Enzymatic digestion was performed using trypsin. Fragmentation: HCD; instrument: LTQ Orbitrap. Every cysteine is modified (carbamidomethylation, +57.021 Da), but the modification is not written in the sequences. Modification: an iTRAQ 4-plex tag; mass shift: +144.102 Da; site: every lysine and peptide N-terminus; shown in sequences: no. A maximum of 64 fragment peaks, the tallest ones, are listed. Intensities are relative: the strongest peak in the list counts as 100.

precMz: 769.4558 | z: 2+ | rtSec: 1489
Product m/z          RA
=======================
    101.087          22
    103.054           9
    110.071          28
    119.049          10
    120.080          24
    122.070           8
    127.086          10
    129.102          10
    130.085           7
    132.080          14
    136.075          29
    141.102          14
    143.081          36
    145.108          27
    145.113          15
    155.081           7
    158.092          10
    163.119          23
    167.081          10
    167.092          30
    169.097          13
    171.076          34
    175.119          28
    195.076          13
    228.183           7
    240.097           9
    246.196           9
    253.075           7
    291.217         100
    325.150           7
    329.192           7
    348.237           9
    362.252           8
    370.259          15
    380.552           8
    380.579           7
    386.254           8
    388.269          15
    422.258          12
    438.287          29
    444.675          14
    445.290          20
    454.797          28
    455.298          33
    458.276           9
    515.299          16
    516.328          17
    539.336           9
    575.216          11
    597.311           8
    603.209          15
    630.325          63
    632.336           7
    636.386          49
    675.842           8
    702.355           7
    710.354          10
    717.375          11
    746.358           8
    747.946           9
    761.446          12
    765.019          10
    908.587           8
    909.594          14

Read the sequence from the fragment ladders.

Precursor record: m/z 769.4558 | charge 2+ | neutral mass 1536.897 Da.

y series | from C-terminus | start H2O + H+ (19.018):
y1 291.217: +272.199 = K(+144.10)
y2 438.287: +147.070 = F
y3 539.336: +101.049 = T
y4 636.386: +97.050 = P
y5 908.587: +272.201 = K(+144.10)
Gap between the last y ion and the whole peptide (MH+): 629.32 = a gap of unknown composition

b ions read from the N-terminal end; the starting point is a proton (1.007):
b2 386.254: +385.247 = a gap that fits L/I + Q, after taking off the terminal +144.10 (order open)
b3 515.299: +129.045 = E
b4 630.325: +115.026 = D

Result: [gap 385.247]EDKPTFK, incomplete where a mass is shown.

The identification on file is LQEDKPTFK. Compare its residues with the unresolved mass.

385.247 Da is [iTRAQ4plex]-LQ, whose residues add up to 385.245.
Its calculated mass is 1536.888 Da, and the precursor gives 1536.897.

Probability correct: 99%
Fragment assignments: 291.22 [y1], 438.29 [y2], 539.34 [y3], 636.39 [y4], 908.59 [y5], 454.80 [y5^2], 386.25 [b2], 515.30 [b3], 630.33 [b4], 120.08 [imm F]